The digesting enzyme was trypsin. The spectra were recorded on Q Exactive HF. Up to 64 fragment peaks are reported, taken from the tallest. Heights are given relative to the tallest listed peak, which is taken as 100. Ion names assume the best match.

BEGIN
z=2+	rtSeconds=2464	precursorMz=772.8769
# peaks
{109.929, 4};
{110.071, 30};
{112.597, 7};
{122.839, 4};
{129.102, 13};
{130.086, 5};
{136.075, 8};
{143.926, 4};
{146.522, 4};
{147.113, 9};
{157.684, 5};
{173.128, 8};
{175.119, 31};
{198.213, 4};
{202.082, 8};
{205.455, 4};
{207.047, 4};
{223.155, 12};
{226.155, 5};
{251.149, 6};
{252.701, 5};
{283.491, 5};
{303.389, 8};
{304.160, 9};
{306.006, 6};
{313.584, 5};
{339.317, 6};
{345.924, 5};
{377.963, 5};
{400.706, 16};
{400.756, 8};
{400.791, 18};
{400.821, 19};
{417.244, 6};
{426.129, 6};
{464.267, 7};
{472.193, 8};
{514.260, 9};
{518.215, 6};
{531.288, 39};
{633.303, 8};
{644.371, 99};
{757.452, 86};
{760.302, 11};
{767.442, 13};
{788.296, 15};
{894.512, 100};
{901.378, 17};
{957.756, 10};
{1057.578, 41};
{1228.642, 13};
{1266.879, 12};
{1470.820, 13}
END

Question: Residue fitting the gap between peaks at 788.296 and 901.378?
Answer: The difference is 113.082, which corresponds to leucine or isoleucine (L/I), residue mass 113.084.

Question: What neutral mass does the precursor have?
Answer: In daltons, 1543.739, from (m/z − 1.00728) × 2.

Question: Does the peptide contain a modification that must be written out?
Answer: Modifications to report: none.

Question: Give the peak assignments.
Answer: 175.119 = y1; 304.160 = y2; 417.244 = y3; 531.288 = y4; 644.371 = y5; 757.452 = y6; 894.512 = y7; 1057.578 = y8; 1228.642 = y10; 202.082 = b2; 788.296 = b7; 901.378 = b8; 514.260 = y4-NH3; 760.302 = a7; 223.155 = HI-CO internal; 251.149 = HI internal; 472.193 = GNYH internal; 110.071 = imm. H; 136.075 = imm. Y

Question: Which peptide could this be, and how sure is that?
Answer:
#1 SNDGNYHIINIER 99%

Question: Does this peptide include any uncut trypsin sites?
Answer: No missed cleavages.

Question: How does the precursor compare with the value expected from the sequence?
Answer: The calculated m/z is 772.8762, so the error is +0.9 ppm.

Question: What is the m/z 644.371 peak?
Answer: Ion: y5. m/z: 644.371. Corresponds to the last 5 residues (INIER), charge 1+.

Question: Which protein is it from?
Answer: Cell polarity protein (A0A5K4ELY6), residues 1734 to 1746; the same sequence is also encoded elsewhere (other genes: 1).